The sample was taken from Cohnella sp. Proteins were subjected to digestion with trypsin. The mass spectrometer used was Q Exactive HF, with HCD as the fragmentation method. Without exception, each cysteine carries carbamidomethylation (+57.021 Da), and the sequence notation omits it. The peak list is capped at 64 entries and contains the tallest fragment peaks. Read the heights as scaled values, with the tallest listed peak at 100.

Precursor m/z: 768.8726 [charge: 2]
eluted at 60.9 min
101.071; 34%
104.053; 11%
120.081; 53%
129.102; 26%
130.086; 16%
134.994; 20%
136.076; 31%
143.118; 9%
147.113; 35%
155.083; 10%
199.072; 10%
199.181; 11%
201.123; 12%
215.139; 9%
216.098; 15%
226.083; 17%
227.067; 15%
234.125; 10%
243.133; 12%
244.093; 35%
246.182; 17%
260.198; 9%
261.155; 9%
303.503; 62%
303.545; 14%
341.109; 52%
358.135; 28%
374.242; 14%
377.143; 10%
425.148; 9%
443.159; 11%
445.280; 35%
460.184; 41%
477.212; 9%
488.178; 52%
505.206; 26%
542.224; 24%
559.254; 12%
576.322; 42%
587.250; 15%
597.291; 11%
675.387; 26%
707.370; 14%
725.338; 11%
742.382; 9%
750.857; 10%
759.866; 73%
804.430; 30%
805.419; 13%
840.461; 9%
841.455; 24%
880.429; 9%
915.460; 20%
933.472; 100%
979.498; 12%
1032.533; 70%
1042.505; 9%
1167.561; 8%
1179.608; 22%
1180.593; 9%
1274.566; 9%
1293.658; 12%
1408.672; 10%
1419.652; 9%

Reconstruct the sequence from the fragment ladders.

For the precursor at m/z 768.8726 in charge state 2+, the neutral mass is 1535.731 Da.

y ions: C-terminus first, starting mass water plus a proton (19.018):
y1 147.113: +128.095 = K
y2 246.182: +99.069 = V
y3 374.242: +128.060 = Q
y4 445.280: +71.038 = A
y5 576.322: +131.042 = M
y6 675.387: +99.065 = V
y7 804.430: +129.043 = E
y8 933.472: +129.042 = E
y9 1032.533: +99.061 = V
y10 1179.608: +147.075 = F
y11 1293.658: +114.050 = N
y12 1408.672: +115.014 = D
Remaining mass between the last y ion and MH+: 128.07 = Q

b series read N-terminus first; origin at a proton (1.007):
b2 244.093: +243.086 = a gap, perhaps D + Q, or E + N, or G + W
b3 358.135: +114.042 = N
b4 505.206: +147.071 = F

The matched sequence, QDNFVEEVMAQVK, has a theoretical mass of 1535.729 Da.

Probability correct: 99%
Explained peaks: 101.071 (a1), 104.053 (imm(M)), 120.081 (imm(F)), 129.102 (y1-H2O), 130.086 (y1-NH3), 147.113 (y1), 216.098 (a2), 226.083 (b2-H2O), 227.067 (b2-NH3), 244.093 (b2), 246.182 (y2), 341.109 (b3-NH3), 358.135 (b3), 374.242 (y3), 377.143 (int DNF), 445.280 (y4), 477.212 (a4), 488.178 (b4-NH3), 505.206 (b4), 576.322 (y5), 587.250 (b5-NH3), 675.387 (y6), 759.866 (p-H2O++), 804.430 (y7), 915.460 (y8-H2O), 933.472 (y8), 1032.533 (y9), 1179.608 (y10), 1293.658 (y11), 1408.672 (y12)